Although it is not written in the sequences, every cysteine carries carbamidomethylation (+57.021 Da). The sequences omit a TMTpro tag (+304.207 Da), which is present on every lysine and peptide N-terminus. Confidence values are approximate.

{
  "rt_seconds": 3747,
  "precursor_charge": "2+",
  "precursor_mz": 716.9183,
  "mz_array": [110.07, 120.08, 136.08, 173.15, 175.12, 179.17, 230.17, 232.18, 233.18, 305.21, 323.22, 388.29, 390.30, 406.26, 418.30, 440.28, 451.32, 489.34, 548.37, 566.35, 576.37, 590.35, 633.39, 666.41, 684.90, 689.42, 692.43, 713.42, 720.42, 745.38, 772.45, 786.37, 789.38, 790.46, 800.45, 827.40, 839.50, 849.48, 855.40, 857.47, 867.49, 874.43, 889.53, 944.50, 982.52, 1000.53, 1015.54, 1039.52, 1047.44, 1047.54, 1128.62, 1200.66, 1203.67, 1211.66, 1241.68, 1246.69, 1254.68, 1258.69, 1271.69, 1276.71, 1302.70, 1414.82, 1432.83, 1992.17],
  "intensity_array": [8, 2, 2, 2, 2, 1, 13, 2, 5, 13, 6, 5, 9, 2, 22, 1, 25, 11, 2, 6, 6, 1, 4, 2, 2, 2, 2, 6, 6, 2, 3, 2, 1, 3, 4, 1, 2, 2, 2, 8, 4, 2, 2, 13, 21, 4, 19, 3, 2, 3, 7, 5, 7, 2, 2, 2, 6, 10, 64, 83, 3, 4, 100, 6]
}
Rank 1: LASGSFDK, near certain, 99%
PTMs: only the fixed ones; Molecular formula: C52[13C]14H107N11[15N]4O19; Calculated monoisotopic mass: 1431.8219 Da; Bonds covered: 7 of 7; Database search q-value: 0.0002; Order taken from the database: none
Interpreted peaks:
- y(1), 451.32
- y(2), 566.35
- y(3), 713.42
- y(4), 800.45
- y(5), 857.47
- y(6), 944.50
- y(7), 1015.54
- b(1), 418.30
- b(2), 489.34
- b(3), 576.37
- b(4), 633.39
- b(5), 720.42
- b(6), 867.49
- b(7), 982.52
- b(6)-H2O, 849.48
- a(1), 390.30
- a(3), 548.37
- a(5), 692.43
- a(6), 839.50
- precursor, 1432.83
- Imm-F, 120.08
- cleaved tag, 305.21

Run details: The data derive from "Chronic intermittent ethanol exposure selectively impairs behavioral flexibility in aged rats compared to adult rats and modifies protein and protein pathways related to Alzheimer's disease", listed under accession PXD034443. In terms of species, the sample is from Rattus norvegicus. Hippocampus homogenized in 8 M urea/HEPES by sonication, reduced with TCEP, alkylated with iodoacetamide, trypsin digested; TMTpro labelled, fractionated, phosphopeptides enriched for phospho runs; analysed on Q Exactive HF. Sample details: material: hippocampus; time: young adult (8 weeks old at start); tmt mix: ethanol gavage and water gavage rats; fraction: 9. The protease here was trypsin. The instrument in this experiment was Q Exactive HF.